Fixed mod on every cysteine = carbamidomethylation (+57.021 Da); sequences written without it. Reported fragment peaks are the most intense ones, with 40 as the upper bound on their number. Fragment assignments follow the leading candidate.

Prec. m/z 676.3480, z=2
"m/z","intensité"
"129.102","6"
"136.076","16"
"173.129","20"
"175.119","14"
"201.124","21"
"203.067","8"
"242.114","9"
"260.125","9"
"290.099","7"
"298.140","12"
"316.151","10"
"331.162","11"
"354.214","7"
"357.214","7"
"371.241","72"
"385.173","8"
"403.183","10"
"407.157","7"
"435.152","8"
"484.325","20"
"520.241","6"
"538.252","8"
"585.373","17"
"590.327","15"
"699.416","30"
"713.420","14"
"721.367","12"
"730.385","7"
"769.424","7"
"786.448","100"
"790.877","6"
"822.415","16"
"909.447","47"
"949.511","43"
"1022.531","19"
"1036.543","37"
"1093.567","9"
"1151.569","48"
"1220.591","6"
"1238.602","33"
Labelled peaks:
  786.448 y7
  371.241 y3
  1151.569 y10
  949.511 y8
  1036.543 y9
  1238.602 y11
  699.416 y6
  201.124 b2
  173.129 a2
  484.325 y4
  585.373 y5
  136.076 imm(Y)
  175.119 y1
  298.140 b3-H2O
  316.151 b3
  403.183 b4
  203.067 internal SD
  385.173 b4-H2O
  769.424 y7-NH3
  354.214 y3-NH3
  290.099 internal SDS
  1220.591 y11-H2O
Likeliest peptide: LSDSYSNTLPVR
Conf.: secure
Modifications: none
Formula: C58H94N16O21
Bond coverage: 10 of 11
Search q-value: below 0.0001
Precursor neutral mass: 1350.681 Da
Stretches of unproven order: P10-V11
Probably co-isolated: TSAALSTMGSAISR (2+, m/z 676.85): b3 260.125, b4 331.162, y6 590.327, y7 721.367, y8 822.415, y9 909.447, y10 1022.531, y11 1093.567

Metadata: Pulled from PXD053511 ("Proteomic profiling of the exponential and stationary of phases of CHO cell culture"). Species of origin: Cricetulus griseus. Cells treated briefly with cycloheximide, pelleted, RIPA lysis with sonication, semi-automated SP3 tryptic digestion; nano-LC C18 (50 cm PepMap) 140 min gradient, Orbitrap Eclipse positive-mode DDA with HCD, Orbitrap MS2. The sample: strain: CHO-K1GS (non-antibody producing); material: cell pellet; medium: CD FortiCHO with 4 mM L-glutamine; treatment: cycloheximide before harvest; dose: 100 µg/ml for 5 min; time: 96 h (exponential phase). The proteins had been digested by trypsin. Data were collected with HCD fragmentation on Orbitrap Eclipse.